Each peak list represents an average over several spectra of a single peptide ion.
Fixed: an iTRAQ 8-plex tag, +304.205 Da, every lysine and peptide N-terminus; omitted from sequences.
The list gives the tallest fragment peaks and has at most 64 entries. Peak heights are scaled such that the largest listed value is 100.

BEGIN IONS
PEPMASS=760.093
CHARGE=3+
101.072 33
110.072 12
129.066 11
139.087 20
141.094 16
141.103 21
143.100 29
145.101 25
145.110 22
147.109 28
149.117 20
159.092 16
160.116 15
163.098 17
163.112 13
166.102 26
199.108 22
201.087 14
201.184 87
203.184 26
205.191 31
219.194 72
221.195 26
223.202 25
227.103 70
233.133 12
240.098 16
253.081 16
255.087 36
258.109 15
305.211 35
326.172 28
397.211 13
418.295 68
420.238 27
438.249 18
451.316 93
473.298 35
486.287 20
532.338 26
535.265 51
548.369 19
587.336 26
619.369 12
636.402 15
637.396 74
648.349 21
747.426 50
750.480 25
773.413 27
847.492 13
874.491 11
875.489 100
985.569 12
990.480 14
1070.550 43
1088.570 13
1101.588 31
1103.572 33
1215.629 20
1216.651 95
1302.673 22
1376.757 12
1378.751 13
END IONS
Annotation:
451.316	y1
637.396	y2
750.480	y3
418.295	b1
532.338	b2
619.369	b3
747.426	b4
875.489	b5
1101.588	b7
847.492	a5
326.172	int. PEV
397.211	int. PEVA
101.072	imm(Q)
159.092	imm(W)
305.211	whole tag
Call: LNSQQPEVAEQLWK 99%
Monoisotopic mass: 2277.2579 Da; Bond coverage: 9 of 13; Protein: Probable pyruvate-flavodoxin oxidoreductase (ydbK, P52647); Species: Escherichia coli

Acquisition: Sampled organism(s): Escherichia coli. The peptide ions were fragmented by HCD.